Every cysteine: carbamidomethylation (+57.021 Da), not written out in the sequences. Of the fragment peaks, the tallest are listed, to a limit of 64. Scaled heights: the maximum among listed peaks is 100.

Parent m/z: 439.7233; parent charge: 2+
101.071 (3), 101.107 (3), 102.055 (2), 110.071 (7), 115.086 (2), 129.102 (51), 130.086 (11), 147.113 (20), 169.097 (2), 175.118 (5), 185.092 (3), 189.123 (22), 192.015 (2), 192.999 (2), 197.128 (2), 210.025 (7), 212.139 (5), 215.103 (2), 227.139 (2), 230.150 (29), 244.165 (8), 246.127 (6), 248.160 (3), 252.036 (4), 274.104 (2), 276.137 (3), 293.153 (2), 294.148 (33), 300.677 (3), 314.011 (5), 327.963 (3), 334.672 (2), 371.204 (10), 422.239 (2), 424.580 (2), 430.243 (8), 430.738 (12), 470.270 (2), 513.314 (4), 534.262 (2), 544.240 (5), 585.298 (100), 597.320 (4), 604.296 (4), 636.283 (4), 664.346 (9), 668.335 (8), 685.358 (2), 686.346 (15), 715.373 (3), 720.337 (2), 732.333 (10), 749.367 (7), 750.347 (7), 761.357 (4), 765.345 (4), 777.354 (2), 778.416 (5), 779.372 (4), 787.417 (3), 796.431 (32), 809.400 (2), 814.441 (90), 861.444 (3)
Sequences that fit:
1. VDRVDM[Oxidation]K (99%)
Modifications: oxidation on M6
Cleavages seen: 6 of 6
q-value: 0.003
Precursor neutral mass: 877.432 Da
Stretches of unproven order: none
Peak labels: 101.107 [imm K]; 129.102 [y1-H2O]; 130.086 [y1-NH3]; 147.113 [y1]; 215.103 [b2]; 230.150 [y2-CH4SO]; 276.137 [y2-H2O]; 293.153 [b5²⁺]; 294.148 [y2]; 371.204 [b3]; 470.270 [b4]; 585.298 [b5]; 664.346 [y5]; 668.335 [b6-CH4SO]; 715.373 [y6-CH4SO]; 732.333 [b6]; 761.357 [y6-H2O]; 779.372 [y6]

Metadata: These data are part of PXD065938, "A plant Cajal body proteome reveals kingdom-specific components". Origin (species): Nicotiana benthamiana. Experimental condition: material: leaf nuclear fractions and isolated Cajal bodies; extract: fluorescence-activated sorted nuclei and particles, crosslink reversed; method: label-free, Orbitrap Exploris 480, top20 HCD; pooled peak list. Proteins were proteolysed with trypsin. The peak lists were processed by MaxQuant, which moves fragments of known charge to their 1+ m/z.